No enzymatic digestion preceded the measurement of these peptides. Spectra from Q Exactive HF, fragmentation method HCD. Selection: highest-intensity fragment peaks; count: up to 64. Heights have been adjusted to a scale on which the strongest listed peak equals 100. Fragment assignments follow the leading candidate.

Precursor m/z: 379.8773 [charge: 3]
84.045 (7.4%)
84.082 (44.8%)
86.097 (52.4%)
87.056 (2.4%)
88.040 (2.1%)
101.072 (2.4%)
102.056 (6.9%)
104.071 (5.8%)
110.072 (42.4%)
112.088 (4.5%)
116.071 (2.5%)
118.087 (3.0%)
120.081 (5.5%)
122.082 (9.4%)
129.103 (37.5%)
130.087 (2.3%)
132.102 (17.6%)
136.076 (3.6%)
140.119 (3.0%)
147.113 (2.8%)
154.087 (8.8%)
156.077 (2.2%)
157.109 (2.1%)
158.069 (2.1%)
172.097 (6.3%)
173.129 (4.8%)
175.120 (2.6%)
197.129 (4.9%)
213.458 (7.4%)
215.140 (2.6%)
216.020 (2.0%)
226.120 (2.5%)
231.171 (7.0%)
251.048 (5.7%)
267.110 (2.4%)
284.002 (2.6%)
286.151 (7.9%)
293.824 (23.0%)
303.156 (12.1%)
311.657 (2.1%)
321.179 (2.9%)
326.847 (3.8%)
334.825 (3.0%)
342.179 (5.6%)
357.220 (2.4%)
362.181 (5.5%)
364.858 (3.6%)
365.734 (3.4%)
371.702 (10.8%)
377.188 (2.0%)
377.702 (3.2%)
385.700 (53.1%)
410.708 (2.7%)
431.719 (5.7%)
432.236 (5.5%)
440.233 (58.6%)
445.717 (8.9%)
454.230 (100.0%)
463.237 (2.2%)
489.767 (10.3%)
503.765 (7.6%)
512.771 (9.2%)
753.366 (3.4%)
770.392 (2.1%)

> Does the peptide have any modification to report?
No modifications to list.

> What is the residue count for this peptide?
Length: 9 residues.

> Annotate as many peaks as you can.
132.102: y1 +L, 231.171: y2 +V, 286.151: b2 +RE, 321.179: b5²⁺ +QRA, 770.392: b6 +E, 385.700: b6²⁺, 454.230: b7²⁺ +H, 503.765: b8²⁺ +V, 753.366: b6-NH3, 377.188: b6-NH3²⁺, 445.717: b7-NH3²⁺, 267.110: internal EH, 84.045: E-H2O immonium, 86.097: L/I immonium, 101.072: Q immonium, 102.056: E immonium, 110.072: H immonium, 112.088: R-NH3 immonium

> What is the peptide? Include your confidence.
  REQRAEHVL (0.99)

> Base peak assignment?
m/z 454.230 = b7²⁺; the first 7 residues (REQRAEH), charge 2+.

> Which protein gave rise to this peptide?
Protocadherin-16 (DCHS1, Q96JQ0), residues 1609 to 1617.

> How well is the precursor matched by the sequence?
The calculated m/z equals 379.8756; accordingly, the error equals +4.4 ppm.